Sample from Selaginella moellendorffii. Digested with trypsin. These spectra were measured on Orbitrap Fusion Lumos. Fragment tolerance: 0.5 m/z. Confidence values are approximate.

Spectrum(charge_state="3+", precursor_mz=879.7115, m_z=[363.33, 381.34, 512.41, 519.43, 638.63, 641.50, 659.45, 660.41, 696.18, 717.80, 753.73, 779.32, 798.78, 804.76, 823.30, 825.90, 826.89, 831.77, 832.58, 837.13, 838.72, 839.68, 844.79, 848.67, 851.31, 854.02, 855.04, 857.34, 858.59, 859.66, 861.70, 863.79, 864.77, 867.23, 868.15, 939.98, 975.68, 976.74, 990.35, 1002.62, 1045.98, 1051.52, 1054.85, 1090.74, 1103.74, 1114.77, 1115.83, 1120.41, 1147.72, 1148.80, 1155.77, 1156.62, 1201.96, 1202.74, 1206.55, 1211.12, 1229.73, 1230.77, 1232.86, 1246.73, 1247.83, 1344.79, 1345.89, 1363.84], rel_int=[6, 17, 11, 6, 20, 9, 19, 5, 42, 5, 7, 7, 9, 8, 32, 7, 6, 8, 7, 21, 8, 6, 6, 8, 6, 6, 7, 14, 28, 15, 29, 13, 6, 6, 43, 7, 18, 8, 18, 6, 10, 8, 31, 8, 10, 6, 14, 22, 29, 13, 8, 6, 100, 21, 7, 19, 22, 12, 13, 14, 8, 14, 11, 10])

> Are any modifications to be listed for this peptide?
No reportable modification.

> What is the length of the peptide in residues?
The peptide has 24 residues.

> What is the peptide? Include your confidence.
EPTAMETDKEDDKGDVPMEEGDAK
Confidence: 99%
Also possible: nothing close

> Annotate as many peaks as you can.
y5 519.43, y7 779.32, y9 975.68, y10 1090.74, y11 1147.72, y12++ 638.63, y13++ 696.18, y14++ 753.73, y18++ 990.35, y19++ 1054.85, y20++ 1120.41, y21++ 1155.77, y22+++ 804.76, y23+++ 837.13, b6 659.45, y8-H2O 858.59, b5-H2O 512.41, b6-H2O 641.50, b10-H2O 1114.77, b11-H2O 1229.73, b12-H2O 1344.79, b15-H2O++ 823.30, b20-H2O++ 1115.83, b22-H2O++ 1201.96, b6 iso1 660.41, y8-H2O iso1 859.66, y9 iso1 976.74, y11 iso1 1148.80, b11-H2O iso1 1230.77, b12-H2O iso1 1345.89

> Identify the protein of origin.
Uncharacterized protein (SELMODRAFT_124091, D8ST01), residues 510 to 533.

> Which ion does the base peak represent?
m/z 1201.96 corresponds to b22-H2O++, i.e. the first 22 residues (EPTAMETDKEDDKGDVPMEEGD), charge 2+ after loss of water.

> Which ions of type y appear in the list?
y5, y7, y9, y10, y11, y12, y13, y14, y18, y19, y20, y21, y22 and y23.

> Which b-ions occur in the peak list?
b6.